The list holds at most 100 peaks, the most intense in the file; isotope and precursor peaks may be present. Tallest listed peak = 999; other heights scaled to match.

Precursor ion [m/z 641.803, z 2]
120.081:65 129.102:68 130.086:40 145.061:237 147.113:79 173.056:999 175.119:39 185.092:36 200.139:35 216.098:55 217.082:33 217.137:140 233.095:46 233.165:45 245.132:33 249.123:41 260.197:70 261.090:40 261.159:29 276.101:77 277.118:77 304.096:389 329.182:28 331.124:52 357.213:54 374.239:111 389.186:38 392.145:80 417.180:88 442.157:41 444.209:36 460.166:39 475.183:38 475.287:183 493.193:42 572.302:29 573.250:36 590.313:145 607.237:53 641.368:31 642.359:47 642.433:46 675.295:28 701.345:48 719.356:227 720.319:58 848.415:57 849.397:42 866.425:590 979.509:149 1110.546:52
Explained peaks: 147.113 = y1+, 260.197 = y2+, 374.239 = y3+, 475.287 = y4+, 590.313 = y5+, 719.356 = y6+, 866.425 = y7+, 979.509 = y8+, 1110.546 = y9+, 173.056 = b1+, 304.096 = b2+, 417.180 = b3+, 129.102 = y1-H2O+, 130.086 = y1-NH3+, 357.213 = y3-NH3+, 572.302 = y5-H2O+, 701.345 = y6-H2O+, 848.415 = y7-H2O+, 849.397 = y7-NH3+, 145.061 = a1+, 276.101 = a2+, 389.186 = a3+, 216.098 = TN internal, 217.082 = DT internal, 217.137 = MI-CO internal, 233.165 = IF-CO internal, 245.132 = MI internal, 249.123 = FE-CO internal, 261.159 = IF internal, 277.118 = FE internal, 329.182 = TNL internal, 331.124 = DTN internal, 392.145 = FED internal, 444.209 = DTNL internal, 460.166 = EDTN internal, 493.193 = FEDT internal, 120.081 = imm F
Top hit: [Carbamyl]-EMIFEDTNLK 99%
Mods: carbamylation on the N-terminus | Molecular formula: C55H87N13O20S | Calculated monoisotopic mass: 1281.5911 Da | Organism: Homo sapiens | Residues whose order the peaks leave open: none

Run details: The specimen is from Homo sapiens. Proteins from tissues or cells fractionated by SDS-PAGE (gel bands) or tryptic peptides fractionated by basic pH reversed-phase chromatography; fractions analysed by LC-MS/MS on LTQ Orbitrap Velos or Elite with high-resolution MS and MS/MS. Conditions of this sample: clinical group: histologically normal; time: adult; material: CD4+ T cells; extract: basic reversed-phase peptide fractionation; method: basic reversed-phase fractionation, LTQ Orbitrap Elite; fraction: 19. Proteins were proteolysed with trypsin. Fragmentation was done with HCD.